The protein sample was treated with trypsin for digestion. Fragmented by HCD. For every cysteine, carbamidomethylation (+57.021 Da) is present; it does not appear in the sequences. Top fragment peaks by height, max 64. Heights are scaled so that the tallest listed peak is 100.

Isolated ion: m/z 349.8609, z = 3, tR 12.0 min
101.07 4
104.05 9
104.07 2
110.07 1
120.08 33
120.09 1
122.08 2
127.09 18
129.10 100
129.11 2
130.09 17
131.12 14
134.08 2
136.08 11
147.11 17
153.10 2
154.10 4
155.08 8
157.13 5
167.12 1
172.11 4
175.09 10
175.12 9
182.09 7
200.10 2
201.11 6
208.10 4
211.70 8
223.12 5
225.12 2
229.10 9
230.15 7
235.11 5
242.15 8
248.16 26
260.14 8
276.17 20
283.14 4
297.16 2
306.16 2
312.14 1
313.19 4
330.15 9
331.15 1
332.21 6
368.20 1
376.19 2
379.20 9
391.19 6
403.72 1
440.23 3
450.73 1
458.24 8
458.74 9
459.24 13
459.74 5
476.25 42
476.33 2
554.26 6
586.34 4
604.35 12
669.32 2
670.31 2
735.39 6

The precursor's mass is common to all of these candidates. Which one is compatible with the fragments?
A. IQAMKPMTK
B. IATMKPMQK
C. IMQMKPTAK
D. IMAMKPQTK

Which one? A, IQAMKPMTK. Count the b and y ions that match: 10 for A, 1 for B, 1 for C and 2 for D.

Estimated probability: 0.99
Identified fragments: 101.07 -> imm(Q), 104.05 -> imm(M), 129.10 -> y1-H2O+, 130.09 -> y1-NH3+, 147.11 -> y1+, 225.12 -> b2-NH3+, 230.15 -> y2-H2O+, 242.15 -> b2+, 248.16 -> y2+, 312.14 -> internal-PMT-H2O, 313.19 -> b3+, 330.15 -> internal-PMT, 368.20 -> y6++, 379.20 -> y3+, 403.72 -> y7++, 458.24 -> y4-H2O+, 458.74 -> y8-H2O++, 459.24 -> internal-QAMK, 476.25 -> y4+, 586.34 -> y5-H2O+, 604.35 -> y5+, 735.39 -> y6+